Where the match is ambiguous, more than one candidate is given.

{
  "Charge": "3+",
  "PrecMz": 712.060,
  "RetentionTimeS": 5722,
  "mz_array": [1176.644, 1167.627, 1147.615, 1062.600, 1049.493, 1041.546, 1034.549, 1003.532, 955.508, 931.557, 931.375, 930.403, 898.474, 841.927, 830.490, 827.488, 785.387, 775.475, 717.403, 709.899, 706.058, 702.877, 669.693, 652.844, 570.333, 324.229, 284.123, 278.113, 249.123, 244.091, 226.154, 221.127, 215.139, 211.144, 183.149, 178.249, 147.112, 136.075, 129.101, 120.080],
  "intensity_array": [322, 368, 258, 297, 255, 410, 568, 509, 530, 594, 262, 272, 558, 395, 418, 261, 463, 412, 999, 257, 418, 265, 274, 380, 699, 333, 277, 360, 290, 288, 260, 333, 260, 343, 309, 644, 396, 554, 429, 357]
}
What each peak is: 570.333 = y5 | 717.403 = y6 +F | 830.490 = y7 +I | 785.387 = y14++ | 841.927 = y15++ +I | 898.474 = y16++ +L | 1003.532 = y18++ +PI | 226.154 = b2 +KP | 1167.627 = b11 | 652.844 = b12++ +H | 706.058 = parent-H2O+++ | 324.229 = int PIL | 120.080 = immonium F
Sequence: KPILISAAEEDHIFPANLR
How sure: confident, 99%
Modified residues: none
Calculated monoisotopic mass: 2133.1582 Da
Intensity explained: 39%
Bond coverage: 9 of 18
Neutral mass: 2133.158 Da
Stretches of unproven order: S6-D11, P15-R19

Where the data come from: Proteolytic enzyme: trypsin. Spectra were acquired by HCD fragmentation.